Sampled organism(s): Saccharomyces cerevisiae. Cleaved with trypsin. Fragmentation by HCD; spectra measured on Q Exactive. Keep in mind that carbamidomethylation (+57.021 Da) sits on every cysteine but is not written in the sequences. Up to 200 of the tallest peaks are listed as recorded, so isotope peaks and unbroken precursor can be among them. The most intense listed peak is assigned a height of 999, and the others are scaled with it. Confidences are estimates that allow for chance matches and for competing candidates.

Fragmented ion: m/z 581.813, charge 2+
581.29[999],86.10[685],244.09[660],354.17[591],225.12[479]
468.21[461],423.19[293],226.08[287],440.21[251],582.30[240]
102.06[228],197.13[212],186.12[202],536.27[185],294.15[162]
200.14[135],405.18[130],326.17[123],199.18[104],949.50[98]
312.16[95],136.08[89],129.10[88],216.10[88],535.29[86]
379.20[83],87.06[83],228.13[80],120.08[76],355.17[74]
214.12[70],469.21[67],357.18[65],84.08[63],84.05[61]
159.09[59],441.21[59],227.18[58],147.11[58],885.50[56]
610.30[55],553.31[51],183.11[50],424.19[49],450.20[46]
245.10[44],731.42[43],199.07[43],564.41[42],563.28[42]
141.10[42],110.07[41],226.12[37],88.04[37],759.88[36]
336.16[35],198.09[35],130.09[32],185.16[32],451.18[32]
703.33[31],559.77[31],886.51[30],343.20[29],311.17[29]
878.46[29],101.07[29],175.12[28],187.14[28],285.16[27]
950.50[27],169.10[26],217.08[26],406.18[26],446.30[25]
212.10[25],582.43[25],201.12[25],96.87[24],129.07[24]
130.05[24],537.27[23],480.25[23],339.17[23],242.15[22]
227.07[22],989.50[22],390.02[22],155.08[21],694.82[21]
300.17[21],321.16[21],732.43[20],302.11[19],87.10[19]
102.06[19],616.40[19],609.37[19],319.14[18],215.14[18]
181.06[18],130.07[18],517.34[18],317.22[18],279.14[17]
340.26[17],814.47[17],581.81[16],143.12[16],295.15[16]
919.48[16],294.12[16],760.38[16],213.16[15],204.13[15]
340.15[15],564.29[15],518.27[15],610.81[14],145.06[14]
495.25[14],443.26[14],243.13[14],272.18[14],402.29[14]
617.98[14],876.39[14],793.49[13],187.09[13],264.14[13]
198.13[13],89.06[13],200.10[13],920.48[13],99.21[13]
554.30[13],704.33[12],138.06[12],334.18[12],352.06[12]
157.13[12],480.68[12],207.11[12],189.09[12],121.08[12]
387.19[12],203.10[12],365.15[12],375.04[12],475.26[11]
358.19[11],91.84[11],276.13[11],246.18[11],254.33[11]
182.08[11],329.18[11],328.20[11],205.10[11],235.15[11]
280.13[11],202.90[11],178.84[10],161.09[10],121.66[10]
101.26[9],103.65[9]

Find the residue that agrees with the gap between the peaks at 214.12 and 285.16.
A difference of 71.04 is observed; it matches alanine (A), residue mass 71.04.

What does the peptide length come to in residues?
The peptide has 11 residues.

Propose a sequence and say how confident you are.
NVAM(+15.99)DVASIVK
How sure: secure, 99%

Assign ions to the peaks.
y1 +K (147.11), y2 +V (246.18), y4 +SI (446.30), y5 +A (517.34), y6 +V (616.40), y9 +AM(+15.99)D (949.50), y9++ (475.26), b2 +NV (214.12), b3 +A (285.16), y1-H2O (129.10), y1-NH3 (130.09), y8-CH4SO (814.47), y9-CH4SO (885.50), y9-CH4SO++ (443.26), a1 (87.06), a2 (186.12), parent++ (581.81), immonium K-NH3 (84.08), immonium L/I (86.10), immonium D (88.04), immonium L/I 13C (87.10), y9-CH4SO 13C (886.51), y9 13C (950.50)

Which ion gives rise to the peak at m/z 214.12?
m/z 214.12 corresponds to b2, i.e. the first 2 residues (NV), charge 1+.

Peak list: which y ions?
y1, y2, y4, y5, y6 and y9.

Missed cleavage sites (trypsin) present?
It has none.